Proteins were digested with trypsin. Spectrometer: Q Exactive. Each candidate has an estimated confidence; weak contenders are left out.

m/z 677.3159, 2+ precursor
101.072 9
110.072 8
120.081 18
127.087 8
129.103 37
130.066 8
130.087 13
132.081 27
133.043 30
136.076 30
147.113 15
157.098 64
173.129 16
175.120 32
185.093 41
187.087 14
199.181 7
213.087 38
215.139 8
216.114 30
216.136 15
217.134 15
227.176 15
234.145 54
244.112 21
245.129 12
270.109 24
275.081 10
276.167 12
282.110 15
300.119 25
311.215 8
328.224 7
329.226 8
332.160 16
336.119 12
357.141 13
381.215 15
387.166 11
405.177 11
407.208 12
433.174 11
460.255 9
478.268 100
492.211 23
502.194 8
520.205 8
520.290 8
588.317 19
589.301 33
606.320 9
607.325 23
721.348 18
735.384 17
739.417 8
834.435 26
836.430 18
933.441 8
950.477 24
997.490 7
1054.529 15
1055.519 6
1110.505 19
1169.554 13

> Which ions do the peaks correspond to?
[(478.268, "y4"), (157.098, "a2"), (234.145, "y2"), (185.093, "b2"), (213.087, "internal-PD"), (129.103, "y1-18"), (589.301, "y5-17"), (136.076, "imm. Y"), (834.435, "y7"), (300.119, "b3"), (270.109, "internal-PDG"), (492.211, "a5"), (588.317, "y5-18"), (721.348, "y6"), (120.081, "imm. F"), (332.160, "internal-PFS"), (381.215, "y3"), (1054.529, "y9"), (216.136, "y2-18"), (147.113, "y1"), (282.110, "b3-18"), (217.134, "internal-PF-28"), (357.141, "b4"), (130.087, "y1-17"), (1169.554, "y10"), (336.119, "internal-DGY"), (245.129, "internal-PF"), (433.174, "internal-PDGY"), (101.072, "imm. Q"), (606.320, "y5"), (460.255, "y4-18"), (520.205, "b5"), (502.194, "b5-18"), (997.490, "y8")]

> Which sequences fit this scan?
SPDGYIDQPFSK (prob. 99%)

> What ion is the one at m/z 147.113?
Peak at m/z 147.113, assigned y1: the last residue (K), charge 1+.

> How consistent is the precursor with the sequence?
Referenced to the computed m/z of 677.3197, the error is -5.6 ppm.

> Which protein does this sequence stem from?
12-oxophytodienoate reductase 1 (mig-3, Q7RWB4), residues 358 to 369.